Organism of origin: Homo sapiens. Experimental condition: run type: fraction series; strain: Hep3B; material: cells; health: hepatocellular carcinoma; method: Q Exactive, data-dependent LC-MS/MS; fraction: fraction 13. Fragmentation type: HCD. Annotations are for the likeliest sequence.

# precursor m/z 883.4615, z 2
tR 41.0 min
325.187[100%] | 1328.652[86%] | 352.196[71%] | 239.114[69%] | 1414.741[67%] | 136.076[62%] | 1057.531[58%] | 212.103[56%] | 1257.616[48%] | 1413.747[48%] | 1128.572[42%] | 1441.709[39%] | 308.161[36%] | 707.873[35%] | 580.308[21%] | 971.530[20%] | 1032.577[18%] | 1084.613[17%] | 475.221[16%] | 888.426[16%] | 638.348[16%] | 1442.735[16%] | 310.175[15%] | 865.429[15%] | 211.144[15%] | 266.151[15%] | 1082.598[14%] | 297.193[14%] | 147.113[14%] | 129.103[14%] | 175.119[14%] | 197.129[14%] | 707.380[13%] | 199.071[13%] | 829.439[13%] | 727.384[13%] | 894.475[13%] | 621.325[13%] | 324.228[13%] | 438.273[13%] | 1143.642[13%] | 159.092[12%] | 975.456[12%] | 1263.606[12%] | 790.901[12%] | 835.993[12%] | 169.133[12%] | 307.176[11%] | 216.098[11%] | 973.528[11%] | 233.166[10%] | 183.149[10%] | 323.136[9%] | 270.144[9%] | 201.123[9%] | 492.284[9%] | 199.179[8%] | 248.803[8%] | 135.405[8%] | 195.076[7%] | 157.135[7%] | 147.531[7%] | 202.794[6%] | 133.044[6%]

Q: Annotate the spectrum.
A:
* 147.113 = y1
* 310.175 = y2
* 580.308 = y5
* 894.475 = y8
* 1057.531 = y9
* 1128.572 = y10
* 1257.616 = y11
* 1328.652 = y12
* 1441.709 = y13
* 212.103 = b2
* 325.187 = b3
* 438.273 = b4
* 638.348 = b6
* 129.103 = y1-H2O
* 195.076 = b2-NH3
* 307.176 = b3-H2O
* 308.161 = b3-NH3
* 492.284 = b5-NH3
* 621.325 = b6-NH3
* 297.193 = a3
* 183.149 = internal PL-CO
* 211.144 = internal PL
* 324.228 = internal PLL
* 136.076 = imm(Y)

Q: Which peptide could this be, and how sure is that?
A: NPLLAEAYSNLGNVYK
Reliability: high, 99%
Alternative assignments: none close

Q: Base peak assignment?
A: The signal at m/z 325.187 is annotated b3: the first 3 residues (NPL), charge 1+.

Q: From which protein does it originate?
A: UDP-N-acetylglucosamine--peptide N-acetylglucosaminyltransferase 110 kDa subunit (OGT, O15294), residues 85 to 100.

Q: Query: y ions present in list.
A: y1, y2, y5, y8, y9, y10, y11, y12 and y13.

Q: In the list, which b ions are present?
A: b2, b3, b4 and b6.